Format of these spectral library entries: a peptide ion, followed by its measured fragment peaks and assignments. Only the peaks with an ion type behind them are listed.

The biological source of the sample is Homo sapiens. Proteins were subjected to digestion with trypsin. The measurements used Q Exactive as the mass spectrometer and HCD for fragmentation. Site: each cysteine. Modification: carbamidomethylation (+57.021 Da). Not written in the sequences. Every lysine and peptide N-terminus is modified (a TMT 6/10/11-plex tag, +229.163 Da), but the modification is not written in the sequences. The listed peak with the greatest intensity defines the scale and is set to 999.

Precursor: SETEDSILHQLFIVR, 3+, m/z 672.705
101.072   106 imm Q
102.056   256 imm E
110.072   999 imm H
120.081   944 imm F
158.093   61 y1-NH3
175.119   297 y1
230.171   733 cleaved tag
257.161   59 y2-NH3
379.209   66 int LHQ
446.250   99 b2
456.774   88 y7++
517.316   95 y4-NH3
534.341   100 y4
547.292   87 b3
604.377   116 y10-H2O++
630.396   69 y5-NH3
647.427   286 y5
676.326   102 b4
685.342   65 b10++
775.486   437 y6
791.361   398 b5
860.382   147 b6-H2O
878.395   521 b6
912.545   347 y7
973.473   95 b7-H2O
991.483   280 b7
1025.630   113 y8
1104.565   153 b8
Confidence: 0.99

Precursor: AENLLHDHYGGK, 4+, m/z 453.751
102.055   59 imm E
110.072   999 imm H
136.076   768 imm Y
225.099   96 int HD-CO
230.171   500 cleaved tag
251.151   55 int LH
253.093   392 int HD
273.134   45 int HY-CO
273.213   64 a1
301.131   19 int HY
301.208   156 b1
366.179   22 int LHD
376.276   365 y1
390.152   21 int HDH
395.723   65 y5++
402.255   71 a2
416.157   18 int DHY
430.250   352 b2
433.298   252 y2
490.319   730 y3
511.776   74 b7++
516.299   124 a3
521.767   59 y7++
544.293   737 b3
578.305   17 y8++
580.303   20 b8++
629.383   162 a4
640.350   16 b4-NH3
653.383   302 y4
657.377   294 b4
770.461   185 b5
790.448   88 y5
905.465   24 y6
1022.538   48 b7
Confidence: 0.99

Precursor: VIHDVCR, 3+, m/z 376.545
110.072   999 imm H
112.087   51 imm R-NH3
133.043   68 imm C(cam)
158.092   53 y1-NH3
175.119   205 y1
230.171   383 cleaved tag
253.093   24 int HD
290.195   21 b3++
301.244   205 a1
318.123   127 y2-NH3
329.239   474 b1
335.149   71 y2
343.657   19 y5++
347.707   21 b4++
414.330   61 a2
434.219   177 y3
442.324   300 b2
532.221   19 y4-NH3
549.245   151 y4
686.301   25 y5
Confidence: 0.99